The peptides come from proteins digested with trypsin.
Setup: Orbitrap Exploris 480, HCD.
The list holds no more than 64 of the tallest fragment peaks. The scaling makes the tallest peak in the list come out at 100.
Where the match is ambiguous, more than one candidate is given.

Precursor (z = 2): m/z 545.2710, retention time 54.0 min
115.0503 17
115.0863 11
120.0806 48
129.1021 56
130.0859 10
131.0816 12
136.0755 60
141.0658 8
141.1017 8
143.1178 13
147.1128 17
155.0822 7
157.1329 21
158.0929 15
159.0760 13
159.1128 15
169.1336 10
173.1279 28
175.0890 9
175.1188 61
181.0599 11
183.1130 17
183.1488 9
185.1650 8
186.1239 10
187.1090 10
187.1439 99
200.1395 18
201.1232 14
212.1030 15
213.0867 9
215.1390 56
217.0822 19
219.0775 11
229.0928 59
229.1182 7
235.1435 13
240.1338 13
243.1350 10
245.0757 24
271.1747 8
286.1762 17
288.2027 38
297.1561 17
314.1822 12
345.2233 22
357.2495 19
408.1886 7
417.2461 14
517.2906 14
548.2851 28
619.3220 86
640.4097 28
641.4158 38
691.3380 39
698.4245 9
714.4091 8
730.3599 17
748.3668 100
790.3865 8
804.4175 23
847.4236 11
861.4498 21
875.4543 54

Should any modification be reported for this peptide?
Nope.

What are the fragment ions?
y1 +R: 175.1188
y2 +L: 288.2027
y3 +E: 417.2461
y4 +M: 548.2851
y5 +A: 619.3220
y6 +E: 748.3668
y7 +L: 861.4498
b2 +GG: 115.0503
b3 +N: 229.0928
y1-NH3: 158.0929
y2-NH3: 271.1747
y6-H2O: 730.3599

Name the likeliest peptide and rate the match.
GGNLEAMELR 99%

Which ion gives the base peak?
The peak at m/z 748.3668 belongs to y6, i.e. the last 6 residues (EAMELR), charge 1+.

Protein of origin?
Outer-membrane lipoprotein carrier protein (lolA, Q1LQK4), residues 167 to 176.

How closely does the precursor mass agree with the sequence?
With a calculated m/z of 545.2715, the error comes to -0.9 ppm.